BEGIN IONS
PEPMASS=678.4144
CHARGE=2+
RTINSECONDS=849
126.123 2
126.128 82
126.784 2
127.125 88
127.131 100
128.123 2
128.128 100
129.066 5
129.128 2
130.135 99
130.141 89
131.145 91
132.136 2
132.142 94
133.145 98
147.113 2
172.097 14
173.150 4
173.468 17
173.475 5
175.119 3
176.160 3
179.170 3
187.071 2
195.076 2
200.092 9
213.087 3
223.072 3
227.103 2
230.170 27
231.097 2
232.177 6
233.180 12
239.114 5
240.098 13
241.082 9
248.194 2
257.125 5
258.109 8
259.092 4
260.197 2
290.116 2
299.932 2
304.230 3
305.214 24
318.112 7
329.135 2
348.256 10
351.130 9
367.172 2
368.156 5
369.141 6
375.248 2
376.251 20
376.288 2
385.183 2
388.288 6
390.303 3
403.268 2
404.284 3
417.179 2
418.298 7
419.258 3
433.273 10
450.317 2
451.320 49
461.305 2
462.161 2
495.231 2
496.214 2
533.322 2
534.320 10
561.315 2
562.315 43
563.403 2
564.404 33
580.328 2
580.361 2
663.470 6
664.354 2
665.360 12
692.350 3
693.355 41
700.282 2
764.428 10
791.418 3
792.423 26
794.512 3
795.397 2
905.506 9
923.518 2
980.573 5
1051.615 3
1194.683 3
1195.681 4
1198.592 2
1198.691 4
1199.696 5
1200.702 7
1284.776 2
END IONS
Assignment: [iTRAQ8plex]-AGEMVLK[iTRAQ8plex]
Reliability: very high
Modified residues: an iTRAQ 8-plex tag on the N-terminus and an iTRAQ 8-plex tag on K7
Formula: C46[13C]14H106N14[15N]2O16S
Theoretical neutral mass: 1354.8104 Da
Bond coverage: 6 of 6
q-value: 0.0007
Protein: Protein SCP160 (SCP160, P06105)
Location: 1212-1218
Precursor neutral mass: 1354.814 Da
Fragment ions: 451.32: y1 | 562.32: b3 | 693.36: b4 | 564.40: y2 | 792.42: b5 | 305.21: whole tag | 376.25: b1 | 665.36: a4 | 764.43: a5 | 534.32: a3 | 433.27: b2 | 348.26: a1 | 905.51: b6 | 663.47: y3 | 980.57: y6 | 794.51: y4

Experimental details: Sampled organism(s): Saccharomyces cerevisiae. Proteins were proteolysed with trypsin. Peptide fragmentation: HCD.